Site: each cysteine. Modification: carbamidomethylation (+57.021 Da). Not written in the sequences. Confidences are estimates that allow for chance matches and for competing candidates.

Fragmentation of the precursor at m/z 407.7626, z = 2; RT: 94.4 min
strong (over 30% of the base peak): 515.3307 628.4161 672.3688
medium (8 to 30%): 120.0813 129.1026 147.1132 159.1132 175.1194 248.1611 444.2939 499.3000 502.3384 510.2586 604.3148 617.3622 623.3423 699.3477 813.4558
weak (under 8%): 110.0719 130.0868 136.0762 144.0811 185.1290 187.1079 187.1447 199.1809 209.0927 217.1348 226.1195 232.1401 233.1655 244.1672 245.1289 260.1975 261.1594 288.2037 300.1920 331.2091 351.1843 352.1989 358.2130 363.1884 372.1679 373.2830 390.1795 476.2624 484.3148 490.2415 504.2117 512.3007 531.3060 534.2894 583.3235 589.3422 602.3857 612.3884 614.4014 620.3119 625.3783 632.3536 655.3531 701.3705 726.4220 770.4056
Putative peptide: SVLALVGR, 99%
Modified residues: none; Chemical formula: C36H67N11O10; Theoretical neutral mass: 813.5072 Da; Precursor error: +4.2 ppm; Intensity explained: 39%; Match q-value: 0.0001; Source protein: Cysteine repeat modular protein B (TGRH88_015880, A0A7J6KC99); Order taken from the database: S1-V2
Fragment ions: 159.1132 [a2+], 175.1194 [y1+], 187.1079 [b2+], 232.1401 [y2+], 300.1920 [b3+], 331.2091 [y3+], 444.2939 [y4+], 484.3148 [b5+], 515.3307 [y5+], 628.4161 [y6+]

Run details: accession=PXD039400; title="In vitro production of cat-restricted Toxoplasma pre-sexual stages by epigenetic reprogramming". Species listed for the study: Homo sapiens and Toxoplasma gondii RH. Conditions of this sample: strain: RH AP2XII-1 mAID / AP2XI-2 mAID; material: infected human foreskin fibroblast cells; genotype: AP2XII-1 and AP2XI-2 conditional double knockdown (auxin-inducible degron); treatment: indole-3-acetic acid (AP2 depletion); time: 48 h; medium: DMEM with 10% fetal bovine serum. The peptides come from proteins digested with trypsin. Data were collected on Q Exactive HF.